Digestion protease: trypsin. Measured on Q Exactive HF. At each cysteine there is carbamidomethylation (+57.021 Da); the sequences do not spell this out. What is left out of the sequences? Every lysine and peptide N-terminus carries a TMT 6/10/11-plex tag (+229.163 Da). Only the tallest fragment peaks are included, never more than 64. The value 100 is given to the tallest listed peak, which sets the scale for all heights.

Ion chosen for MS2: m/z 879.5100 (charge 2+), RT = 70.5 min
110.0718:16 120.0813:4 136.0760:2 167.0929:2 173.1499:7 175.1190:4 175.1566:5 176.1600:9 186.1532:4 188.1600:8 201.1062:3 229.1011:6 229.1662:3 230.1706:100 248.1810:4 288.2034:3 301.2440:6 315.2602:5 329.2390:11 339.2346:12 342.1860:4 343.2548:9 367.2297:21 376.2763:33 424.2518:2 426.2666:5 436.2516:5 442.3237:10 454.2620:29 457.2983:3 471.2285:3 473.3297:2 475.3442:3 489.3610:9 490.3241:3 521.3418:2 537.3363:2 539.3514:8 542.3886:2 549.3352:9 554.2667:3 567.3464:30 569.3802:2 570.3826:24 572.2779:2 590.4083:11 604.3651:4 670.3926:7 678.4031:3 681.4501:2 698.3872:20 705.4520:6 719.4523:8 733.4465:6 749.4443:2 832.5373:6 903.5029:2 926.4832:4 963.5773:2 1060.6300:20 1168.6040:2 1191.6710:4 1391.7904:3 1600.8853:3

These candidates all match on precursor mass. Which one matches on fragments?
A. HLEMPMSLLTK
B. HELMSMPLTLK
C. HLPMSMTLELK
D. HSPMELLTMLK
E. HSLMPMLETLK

Select E (HSLMPMLETLK).

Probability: 99%
Assigned peaks:
| m/z | ion |
|---|---|
| 230.1706 | cleaved tag |
| 376.2763 | y1+ |
| 567.3464 | b3+ |
| 454.2620 | b2+ |
| 367.2297 | b1+ |
| 1060.6300 | y7+ |
| 698.3872 | b4+ |
| 110.0718 | immonium H |
| 339.2346 | a1+ |
| 590.4083 | y3+ |
| 489.3610 | y2+ |
| 549.3352 | b3-H2O+ |
| 539.3514 | a3+ |
| 719.4523 | y4+ |
| 670.3926 | a4+ |
| 229.1011 | MP internal |
| 832.5373 | y5+ |
| 426.2666 | a2+ |
| 436.2516 | b2-H2O+ |
| 926.4832 | b6+ |
| 342.1860 | LMP internal |
| 1191.6710 | y8+ |
| 471.2285 | PMLE internal |
| 201.1062 | MP-CO internal |
| 1391.7904 | y10+ |
| 963.5773 | y6+ |
| 572.2779 | PMLET internal |
| 1168.6040 | b8+ |